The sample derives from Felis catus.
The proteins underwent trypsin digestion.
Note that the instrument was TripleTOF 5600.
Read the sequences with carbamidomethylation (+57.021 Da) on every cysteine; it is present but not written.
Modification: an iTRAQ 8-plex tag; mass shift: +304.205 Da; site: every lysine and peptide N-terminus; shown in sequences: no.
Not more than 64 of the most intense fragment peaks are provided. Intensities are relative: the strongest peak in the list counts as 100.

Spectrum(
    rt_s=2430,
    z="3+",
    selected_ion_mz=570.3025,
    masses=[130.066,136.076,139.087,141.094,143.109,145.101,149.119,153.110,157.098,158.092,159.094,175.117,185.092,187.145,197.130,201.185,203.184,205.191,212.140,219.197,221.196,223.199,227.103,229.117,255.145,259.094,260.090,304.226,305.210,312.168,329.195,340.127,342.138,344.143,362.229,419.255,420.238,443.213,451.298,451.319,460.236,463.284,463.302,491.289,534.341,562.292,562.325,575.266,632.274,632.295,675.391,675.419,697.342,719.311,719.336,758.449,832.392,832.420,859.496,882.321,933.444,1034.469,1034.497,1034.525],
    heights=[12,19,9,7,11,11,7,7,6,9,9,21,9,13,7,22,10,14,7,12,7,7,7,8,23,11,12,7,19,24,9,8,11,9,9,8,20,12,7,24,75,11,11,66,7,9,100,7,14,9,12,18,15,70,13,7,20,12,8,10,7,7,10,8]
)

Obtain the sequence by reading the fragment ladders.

For the precursor at m/z 570.3025 in charge state 3+, the neutral mass is 1707.886 Da.

y series, C-terminal residue first, counted from water plus a proton (19.018):
y1 175.117: +156.099 = R
y3 329.195: +154.078 = a mass that would fit G + P
y4 460.236: +131.041 = M
y5 575.266: +115.030 = D
y6 632.274: +57.008 = G
y7 719.311: +87.037 = S
y8 832.392: +113.081 = L/I
y9 933.444: +101.052 = T
y10 1034.497: +101.053 = T
Going from the last y ion to the whole peptide (MH+): 674.40 = a gap that this step does not resolve

b series, N-terminal residue first, counted from a proton (1.007):
b1 491.289: +490.282 = W with the terminal +304.21
b2 562.325: +71.036 = A
b3 675.419: +113.094 = L/I

That gives WALTTLSGDM[gap 154.078]R; these steps do not settle the rest. L is written for L/I.

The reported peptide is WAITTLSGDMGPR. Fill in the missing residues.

154.078 = GP (calculated 154.074)
Calculated mass 1707.892 Da; observed 1707.886 Da.

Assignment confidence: 99%
Peak identities:
  175.117 y1
  329.195 y3
  460.236 y4
  575.266 y5
  632.274 y6
  719.311 y7
  832.392 y8
  933.444 y9
  1034.497 y10
  491.289 b1
  562.325 b2
  675.419 b3
  158.092 y1-NH3
  255.145 y2-NH3
  312.168 y3-NH3
  443.213 y4-NH3
  758.449 b4-H2O
  859.496 b5-H2O
  463.302 a1
  534.341 a2
  159.094 immonium W
  305.210 whole tag